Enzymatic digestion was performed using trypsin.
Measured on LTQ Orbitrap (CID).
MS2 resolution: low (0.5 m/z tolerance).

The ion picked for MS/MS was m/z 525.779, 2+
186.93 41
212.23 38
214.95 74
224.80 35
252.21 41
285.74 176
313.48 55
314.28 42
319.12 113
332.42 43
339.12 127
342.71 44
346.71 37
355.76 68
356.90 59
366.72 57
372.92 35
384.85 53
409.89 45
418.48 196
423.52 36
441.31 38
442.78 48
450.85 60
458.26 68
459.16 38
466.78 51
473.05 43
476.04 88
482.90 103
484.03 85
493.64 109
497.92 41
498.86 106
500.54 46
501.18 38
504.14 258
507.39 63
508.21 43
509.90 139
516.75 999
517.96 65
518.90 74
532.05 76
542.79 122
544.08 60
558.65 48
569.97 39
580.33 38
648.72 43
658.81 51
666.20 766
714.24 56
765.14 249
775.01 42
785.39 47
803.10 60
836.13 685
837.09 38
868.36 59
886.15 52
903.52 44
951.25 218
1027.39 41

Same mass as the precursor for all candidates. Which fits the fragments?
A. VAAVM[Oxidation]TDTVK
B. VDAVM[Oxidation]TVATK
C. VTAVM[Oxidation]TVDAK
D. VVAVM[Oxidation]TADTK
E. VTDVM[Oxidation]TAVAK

Answer: B (VDAVM[Oxidation]TVATK). b and y ions matched: 3 for A, 13 for B, 3 for C, 4 for D and 3 for E.

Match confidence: 99%
Marked peaks: {"a2": 186.93, "b2": 214.95, "b3": 285.74, "y3": 319.12, "y8 2+": 418.48, "y9 2+": 476.04, "y5-H2O": 501.18, "a5": 504.14, "precursor-H2O 2+": 516.75, "b5": 532.05, "y6": 666.20, "b7-H2O": 714.24, "y7": 765.14, "b8": 803.10, "y8": 836.13, "y8 isotope": 837.09, "b9-H2O": 886.15, "y9": 951.25}